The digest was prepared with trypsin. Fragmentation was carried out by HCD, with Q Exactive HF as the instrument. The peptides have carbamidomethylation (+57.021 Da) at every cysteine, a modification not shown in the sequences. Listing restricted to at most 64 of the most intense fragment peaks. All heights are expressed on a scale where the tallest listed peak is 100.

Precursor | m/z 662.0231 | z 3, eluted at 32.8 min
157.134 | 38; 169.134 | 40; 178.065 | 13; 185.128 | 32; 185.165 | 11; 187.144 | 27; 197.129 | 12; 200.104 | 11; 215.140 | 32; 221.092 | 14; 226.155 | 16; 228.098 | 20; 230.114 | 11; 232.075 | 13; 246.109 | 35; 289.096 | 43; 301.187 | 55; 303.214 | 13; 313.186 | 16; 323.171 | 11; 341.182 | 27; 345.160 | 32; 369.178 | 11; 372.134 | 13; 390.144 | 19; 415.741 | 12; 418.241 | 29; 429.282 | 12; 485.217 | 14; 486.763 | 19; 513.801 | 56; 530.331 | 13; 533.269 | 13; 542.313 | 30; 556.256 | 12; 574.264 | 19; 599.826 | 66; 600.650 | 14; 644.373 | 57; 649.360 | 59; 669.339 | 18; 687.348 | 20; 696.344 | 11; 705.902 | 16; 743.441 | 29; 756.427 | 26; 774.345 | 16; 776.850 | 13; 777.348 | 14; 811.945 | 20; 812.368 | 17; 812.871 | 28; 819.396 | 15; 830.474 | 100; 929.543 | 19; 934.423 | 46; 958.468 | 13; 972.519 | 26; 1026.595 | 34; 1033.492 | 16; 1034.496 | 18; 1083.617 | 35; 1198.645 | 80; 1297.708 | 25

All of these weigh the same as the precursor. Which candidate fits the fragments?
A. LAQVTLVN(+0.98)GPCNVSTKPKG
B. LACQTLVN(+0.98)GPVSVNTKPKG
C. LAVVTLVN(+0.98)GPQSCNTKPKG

Final answer: B, LACQTLVN(+0.98)GPVSVNTKPKG. In terms of matched b and y ions, the counts are 7 for A, 23 for B and 5 for C.

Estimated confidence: high
Annotated peaks: 301.19 -> y3; 429.28 -> y4; 530.33 -> y5; 644.37 -> y6; 743.44 -> y7; 830.47 -> y8; 415.74 -> y8++; 929.54 -> y9; 1026.60 -> y10; 513.80 -> y10++; 1083.62 -> y11; 542.31 -> y11++; 1198.65 -> y12; 599.83 -> y12++; 1297.71 -> y13; 649.36 -> y13++; 705.90 -> y14++; 756.43 -> y15++; 600.65 -> y17+++; 185.13 -> b2; 345.16 -> b3; 574.26 -> b5; 687.35 -> b6; 958.47 -> b9; 811.95 -> y16-NH3++; 556.26 -> b5-H2O; 669.34 -> b6-H2O; 157.13 -> a2; 169.13 -> int(PV-CO); 187.14 -> int(TL-CO); 197.13 -> int(PV); 215.14 -> int(TL); 226.16 -> int(KP); 230.11 -> int(QT); 232.08 -> int(AC); 289.10 -> int(CQ); 341.18 -> int(GPVS); 369.18 -> int(VN(+0.98)GP); 372.13 -> int(CQT-H2O); 390.14 -> int(CQT)